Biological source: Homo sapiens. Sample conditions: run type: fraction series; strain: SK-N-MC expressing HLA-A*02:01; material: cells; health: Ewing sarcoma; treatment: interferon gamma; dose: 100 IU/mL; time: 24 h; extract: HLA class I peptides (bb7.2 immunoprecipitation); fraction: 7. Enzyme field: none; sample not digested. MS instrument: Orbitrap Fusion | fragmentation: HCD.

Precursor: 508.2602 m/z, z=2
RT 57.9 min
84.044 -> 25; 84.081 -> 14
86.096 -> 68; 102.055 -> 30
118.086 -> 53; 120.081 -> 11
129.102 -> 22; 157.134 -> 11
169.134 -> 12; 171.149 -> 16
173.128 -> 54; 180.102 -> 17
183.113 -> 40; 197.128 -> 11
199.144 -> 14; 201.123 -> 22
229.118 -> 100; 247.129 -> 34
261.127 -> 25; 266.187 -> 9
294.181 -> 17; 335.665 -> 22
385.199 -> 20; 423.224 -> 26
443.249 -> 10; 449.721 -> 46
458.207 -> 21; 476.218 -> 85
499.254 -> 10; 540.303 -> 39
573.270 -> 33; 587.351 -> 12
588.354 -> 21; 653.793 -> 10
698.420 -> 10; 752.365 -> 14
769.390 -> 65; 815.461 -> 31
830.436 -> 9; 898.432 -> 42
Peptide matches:
- IM[+15.9949]TNPPVEV (0.99)
Modifications: oxidation on M2; Molecular formula: C44H74N10O15S; Monoisotopic mass: 1014.5056 Da; Mass error: +0.3 ppm; Share of listed intensity explained: 63%; Backbone bonds with an ion: 5 of 8; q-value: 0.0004; Taxon: Homo sapiens; Measured neutral mass: 1014.506 Da; Residues the ladder does not order: I1-M2, T3-N4, P6-V7
Assignments: immonium E-H2O (84.044) | immonium L/I (86.096) | immonium E (102.055) | y1 (118.086) | b2-CH4SO (197.128) | y2-H2O (229.118) | y2 (247.129) | b2 (261.127) | internal-PPV (294.181) | internal-PPVE (423.224) | y4 (443.249) | b4-H2O (458.207) | b4 (476.218) | precursor-H2O^2 (499.254) | y5 (540.303) | b5 (573.270) | b7-NH3 (752.365) | b7 (769.390) | b8 (898.432)